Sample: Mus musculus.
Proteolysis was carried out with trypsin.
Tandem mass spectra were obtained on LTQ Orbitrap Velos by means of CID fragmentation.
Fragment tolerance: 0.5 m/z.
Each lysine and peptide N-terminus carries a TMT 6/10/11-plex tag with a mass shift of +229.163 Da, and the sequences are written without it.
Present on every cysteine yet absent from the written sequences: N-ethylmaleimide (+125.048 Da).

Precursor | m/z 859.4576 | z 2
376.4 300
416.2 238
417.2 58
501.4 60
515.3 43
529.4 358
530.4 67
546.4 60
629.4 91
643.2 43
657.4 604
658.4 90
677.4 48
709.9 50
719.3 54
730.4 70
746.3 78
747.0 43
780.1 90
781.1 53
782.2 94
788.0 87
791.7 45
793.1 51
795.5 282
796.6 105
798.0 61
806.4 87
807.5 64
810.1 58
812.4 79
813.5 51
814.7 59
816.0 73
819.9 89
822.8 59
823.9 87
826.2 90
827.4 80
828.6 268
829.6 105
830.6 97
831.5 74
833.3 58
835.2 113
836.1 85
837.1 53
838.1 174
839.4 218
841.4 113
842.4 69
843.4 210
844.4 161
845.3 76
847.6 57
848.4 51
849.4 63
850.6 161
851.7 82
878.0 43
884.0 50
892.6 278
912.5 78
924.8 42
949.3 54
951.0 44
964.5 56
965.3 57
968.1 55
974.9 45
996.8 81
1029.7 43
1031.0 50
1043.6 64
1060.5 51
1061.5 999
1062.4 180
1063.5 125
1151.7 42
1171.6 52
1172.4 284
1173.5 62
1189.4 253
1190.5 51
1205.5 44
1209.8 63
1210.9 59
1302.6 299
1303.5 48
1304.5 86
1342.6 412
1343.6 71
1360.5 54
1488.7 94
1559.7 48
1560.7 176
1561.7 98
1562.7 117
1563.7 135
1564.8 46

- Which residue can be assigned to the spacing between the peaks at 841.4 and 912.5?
  The residue matching the gap of 71.1 is alanine (A), residue mass 71.0.

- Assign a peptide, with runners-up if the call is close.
  WIQPSASCDK [confident, 99%]

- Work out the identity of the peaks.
  376.4 y1
719.3 y3
806.4 y4
964.5 y6
1061.5 y7
1189.4 y8
1302.6 y9
416.2 b1
529.4 b2
657.4 b3
841.4 b5
912.5 b6
1342.6 b9
1171.6 y8-H2O
1172.4 y8-NH3
501.4 a2
629.4 a3
850.6 precursor-H2O²⁺
417.2 b1 iso1
530.4 b2 iso1
658.4 b3 iso1
842.4 b5 iso1
1062.4 y7 iso1
1173.5 y8-NH3 iso1
1190.5 y8 iso1
1303.5 y9 iso1
1343.6 b9 iso1

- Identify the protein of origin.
  Inner nuclear membrane protein Man1 (Lemd3, Q9WU40), residues 757 to 766.

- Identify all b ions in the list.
  b1, b2, b3, b5, b6 and b9.

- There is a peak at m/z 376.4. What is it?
  m/z: 376.4 | Ion: y1 | Description: the last residue (K), charge 1+

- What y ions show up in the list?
  y1, y3, y4, y6, y7, y8 and y9.